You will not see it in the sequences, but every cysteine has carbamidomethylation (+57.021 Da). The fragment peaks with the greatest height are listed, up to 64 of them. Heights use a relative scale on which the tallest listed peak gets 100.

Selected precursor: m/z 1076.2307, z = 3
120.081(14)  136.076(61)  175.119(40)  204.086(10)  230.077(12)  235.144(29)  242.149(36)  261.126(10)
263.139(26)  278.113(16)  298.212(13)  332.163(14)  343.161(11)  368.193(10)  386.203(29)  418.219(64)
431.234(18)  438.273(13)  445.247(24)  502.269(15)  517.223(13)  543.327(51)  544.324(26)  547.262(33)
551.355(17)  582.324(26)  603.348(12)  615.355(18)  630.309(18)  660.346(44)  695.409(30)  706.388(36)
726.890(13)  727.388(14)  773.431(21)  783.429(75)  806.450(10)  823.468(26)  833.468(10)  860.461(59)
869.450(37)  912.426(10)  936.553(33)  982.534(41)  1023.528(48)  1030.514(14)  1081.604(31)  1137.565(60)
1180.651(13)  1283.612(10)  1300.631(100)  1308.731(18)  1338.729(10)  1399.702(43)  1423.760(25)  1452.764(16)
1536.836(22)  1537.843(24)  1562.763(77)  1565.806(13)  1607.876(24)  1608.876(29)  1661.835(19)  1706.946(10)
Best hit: LQGSPVLQISTVDNLVYVYNYSILEGWR (confidence 0.99)
Modifications: none; Chemical formula: C149H228N36O44; Calculated mass: 3225.6710 Da; Share of listed intensity explained: 58%; Backbone bonds with an ion: 20 of 27; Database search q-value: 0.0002; Observed mass: 3225.670 Da
Matched peaks:
120.081(14)(?)  136.076(61)(imm Y)  175.119(40)(y1)  204.086(10)(?)  230.077(12)(int(DN))  235.144(29)(int(VY-28))  242.149(36)(b2)  261.126(10)(?)
263.139(26)(int(VY))  278.113(16)(int(YN))  298.212(13)(?)  332.163(14)(?)  343.161(11)(int(DNL))  368.193(10)(b4-18)  386.203(29)(b4)  418.219(64)(y3)
431.234(18)(?)  438.273(13)(int(PVLQ))  445.247(24)(?)  502.269(15)(?)  517.223(13)(?)  543.327(51)(?)  544.324(26)(?)  547.262(33)(y4)
551.355(17)(int(PVLQI))  582.324(26)(b6)  603.348(12)(?)  615.355(18)(?)  630.309(18)(?)  660.346(44)(y5)  695.409(30)(b7)  706.388(36)(?)
726.890(13)(?)  727.388(14)(?)  773.431(21)(y6)  783.429(75)(?)  806.450(10)(?)  823.468(26)(b8)  833.468(10)(?)  860.461(59)(y7)
869.450(37)(?)  912.426(10)(?)  936.553(33)(b9)  982.534(41)(?)  1023.528(48)(y8)  1030.514(14)(?)  1081.604(31)(?)  1137.565(60)(y9)
1180.651(13)(?)  1283.612(10)(y10-17)  1300.631(100)(y10)  1308.731(18)(?)  1338.729(10)(b13)  1399.702(43)(y11)  1423.760(25)(?)  1452.764(16)(b14)
1536.836(22)(?)  1537.843(24)(?)  1562.763(77)(y12)  1565.806(13)(?)  1607.876(24)(?)  1608.876(29)(?)  1661.835(19)(y13)  1706.946(10)(?)

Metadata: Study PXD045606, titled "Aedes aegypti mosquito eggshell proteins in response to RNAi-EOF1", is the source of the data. Sample from Aedes aegypti aegypti. The sample: material: eggshell from mature ovarian follicles; extract: 6 M guanidine hydrochloride extraction, gel band; time: 4 days after blood meal. Protein digestion was performed with trypsin. MS/MS acquired on Q Exactive Plus.